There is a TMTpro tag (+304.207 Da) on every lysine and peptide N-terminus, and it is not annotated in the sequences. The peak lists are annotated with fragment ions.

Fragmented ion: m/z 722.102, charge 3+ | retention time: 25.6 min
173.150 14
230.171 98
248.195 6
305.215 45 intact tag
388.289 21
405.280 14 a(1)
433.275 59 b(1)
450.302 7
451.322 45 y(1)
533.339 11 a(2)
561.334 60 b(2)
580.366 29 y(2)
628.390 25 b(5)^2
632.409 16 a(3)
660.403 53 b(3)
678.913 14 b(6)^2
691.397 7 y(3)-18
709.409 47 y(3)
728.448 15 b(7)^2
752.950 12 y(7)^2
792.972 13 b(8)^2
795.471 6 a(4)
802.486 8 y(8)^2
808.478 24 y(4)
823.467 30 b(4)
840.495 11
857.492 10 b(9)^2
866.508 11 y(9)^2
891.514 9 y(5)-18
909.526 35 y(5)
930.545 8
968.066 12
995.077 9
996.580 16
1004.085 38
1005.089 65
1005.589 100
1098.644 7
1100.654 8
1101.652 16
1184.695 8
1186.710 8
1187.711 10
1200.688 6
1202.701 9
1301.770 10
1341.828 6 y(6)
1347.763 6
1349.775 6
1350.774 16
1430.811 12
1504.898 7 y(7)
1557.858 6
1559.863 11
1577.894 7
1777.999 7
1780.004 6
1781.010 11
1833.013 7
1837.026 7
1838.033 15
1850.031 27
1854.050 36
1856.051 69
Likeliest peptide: QQVYKTVEEK (prob. 0.99)
Calculated monoisotopic mass: 2163.2721 Da | Explained intensity: 45% | Backbone bonds with an ion: 9 of 9 | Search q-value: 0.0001 | From protein: Trifunctional enzyme subunit alpha, mitochondrial (Hadha, Q8BMS1) | Location: 280-289 | Species: Mus musculus | Precursor neutral mass: 2163.284 Da | Stretches of unproven order: none

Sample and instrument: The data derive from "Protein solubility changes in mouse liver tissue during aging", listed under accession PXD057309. The sample is from Mus musculus. Recorded for this sample: run type: fraction series; material: liver; fraction: 48. Cleavage enzyme: trypsin. Instrument and fragmentation method: Orbitrap Exploris 480, HCD.